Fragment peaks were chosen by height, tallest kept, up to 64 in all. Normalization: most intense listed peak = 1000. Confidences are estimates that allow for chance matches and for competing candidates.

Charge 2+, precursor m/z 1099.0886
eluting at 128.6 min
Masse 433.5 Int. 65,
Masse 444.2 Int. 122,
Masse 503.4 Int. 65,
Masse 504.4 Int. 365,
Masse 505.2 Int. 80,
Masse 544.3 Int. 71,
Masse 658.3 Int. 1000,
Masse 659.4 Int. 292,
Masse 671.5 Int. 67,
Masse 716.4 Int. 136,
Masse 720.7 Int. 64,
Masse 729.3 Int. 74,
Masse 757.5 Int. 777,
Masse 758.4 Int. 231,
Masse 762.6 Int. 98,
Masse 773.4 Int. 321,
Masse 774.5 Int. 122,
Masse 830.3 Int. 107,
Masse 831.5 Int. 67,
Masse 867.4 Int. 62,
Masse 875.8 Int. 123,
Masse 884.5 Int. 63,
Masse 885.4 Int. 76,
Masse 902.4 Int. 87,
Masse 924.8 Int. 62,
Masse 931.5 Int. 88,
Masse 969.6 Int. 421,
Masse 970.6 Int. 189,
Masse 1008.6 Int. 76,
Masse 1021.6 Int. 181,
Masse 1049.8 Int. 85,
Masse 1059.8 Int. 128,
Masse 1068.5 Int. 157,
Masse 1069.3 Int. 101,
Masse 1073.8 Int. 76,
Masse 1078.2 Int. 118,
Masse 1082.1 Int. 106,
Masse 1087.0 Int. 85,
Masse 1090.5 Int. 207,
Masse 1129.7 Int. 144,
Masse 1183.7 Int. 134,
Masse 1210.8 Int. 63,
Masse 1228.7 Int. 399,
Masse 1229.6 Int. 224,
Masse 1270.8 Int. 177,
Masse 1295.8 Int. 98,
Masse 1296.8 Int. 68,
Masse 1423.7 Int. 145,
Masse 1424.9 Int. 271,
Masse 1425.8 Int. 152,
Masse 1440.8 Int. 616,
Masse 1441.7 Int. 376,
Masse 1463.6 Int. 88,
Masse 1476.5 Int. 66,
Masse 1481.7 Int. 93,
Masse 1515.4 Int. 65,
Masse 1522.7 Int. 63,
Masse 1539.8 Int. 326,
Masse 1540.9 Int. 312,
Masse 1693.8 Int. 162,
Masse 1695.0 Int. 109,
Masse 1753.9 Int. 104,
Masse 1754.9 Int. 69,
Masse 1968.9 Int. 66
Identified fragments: -
Candidates: no peptide assigned
Precursor neutral mass: 2196.163 Da

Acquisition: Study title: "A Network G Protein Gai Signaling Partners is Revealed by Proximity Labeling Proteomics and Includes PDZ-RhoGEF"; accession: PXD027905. Biological source: Homo sapiens. Peptides were generated by digestion with trypsin. For these measurements the instrument was Orbitrap Fusion and fragmentation was done by CID. Expect fragment mass errors of up to 0.5 m/z.